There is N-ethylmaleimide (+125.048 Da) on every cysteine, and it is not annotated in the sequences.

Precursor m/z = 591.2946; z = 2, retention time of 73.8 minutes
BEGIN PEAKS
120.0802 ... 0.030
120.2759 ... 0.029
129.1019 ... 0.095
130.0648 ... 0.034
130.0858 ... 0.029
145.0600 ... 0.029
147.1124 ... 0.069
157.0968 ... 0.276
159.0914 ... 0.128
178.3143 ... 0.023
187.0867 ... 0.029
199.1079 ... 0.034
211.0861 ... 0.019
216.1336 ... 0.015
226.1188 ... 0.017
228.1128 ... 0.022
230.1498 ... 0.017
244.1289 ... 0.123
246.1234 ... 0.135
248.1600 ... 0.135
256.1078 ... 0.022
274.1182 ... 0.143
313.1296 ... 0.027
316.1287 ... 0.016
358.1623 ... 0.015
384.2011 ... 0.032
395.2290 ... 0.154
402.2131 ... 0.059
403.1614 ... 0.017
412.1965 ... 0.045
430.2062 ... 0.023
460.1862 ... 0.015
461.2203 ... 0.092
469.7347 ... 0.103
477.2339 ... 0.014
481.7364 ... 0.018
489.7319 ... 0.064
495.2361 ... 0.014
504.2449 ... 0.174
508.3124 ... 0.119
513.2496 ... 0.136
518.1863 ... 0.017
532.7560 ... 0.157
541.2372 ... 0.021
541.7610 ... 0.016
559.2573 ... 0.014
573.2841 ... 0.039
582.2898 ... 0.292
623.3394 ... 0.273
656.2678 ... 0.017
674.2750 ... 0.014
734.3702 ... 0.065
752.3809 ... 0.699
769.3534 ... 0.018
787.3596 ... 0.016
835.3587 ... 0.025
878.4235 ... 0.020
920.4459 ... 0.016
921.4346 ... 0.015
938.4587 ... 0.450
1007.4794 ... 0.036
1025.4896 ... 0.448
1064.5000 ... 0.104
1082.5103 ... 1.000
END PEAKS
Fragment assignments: 147.11 y1 +K; 248.16 y2 +T; 395.23 y3 +F; 508.31 y4 +L; 623.34 y5 +D; 752.38 y6 +E; 938.46 y7 +W; 469.73 y7^2; 1025.49 y8 +S; 513.25 y8^2; 1082.51 y9 +G; 541.76 y9^2; 157.10 b2 +VG; 244.13 b3 +S; 430.21 b4 +W; 674.28 b6 +ED; 787.36 b7 +L; 130.09 y1-NH3; 230.15 y2-H2O; 734.37 y6-H2O; 920.45 y7-H2O; 921.43 y7-NH3; 461.22 y7-NH3^2; 1007.48 y8-H2O; 504.24 y8-H2O^2; 1064.50 y9-H2O; 532.76 y9-H2O^2; 226.12 b3-H2O; 412.20 b4-H2O; 541.24 b5-H2O; 656.27 b6-H2O; 769.35 b7-H2O; 129.10 a2; 216.13 a3; 402.21 a4; 582.29 p-H2O^2; 145.06 GS internal; 246.12 SW-CO internal; 256.11 SW-H2O internal; 274.12 SW internal; 316.13 WE internal; 358.16 EDL internal; 403.16 SWE internal; 477.23 DLFT internal; 518.19 SWED internal; 120.08 F immonium; 159.09 W immonium
Call: VGSWEDLFTK (confidence 0.99)
Mods: none; Chemical formula: C55H80N12O17; Precursor mass error: -1.5 ppm; Explained intensity: 93%; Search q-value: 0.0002; Order taken from the database: none

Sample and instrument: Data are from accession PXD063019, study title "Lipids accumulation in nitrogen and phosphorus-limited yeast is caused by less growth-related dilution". Organisms in this study: Yarrowia lipolytica and Rhodotorula toruloides. Sample details: strain: IFO0880; material: cells; method: label-free data-dependent acquisition, Orbitrap Fusion Lumos. Enzymatic digestion was performed using trypsin. The technique used to fragment the peptides was HCD.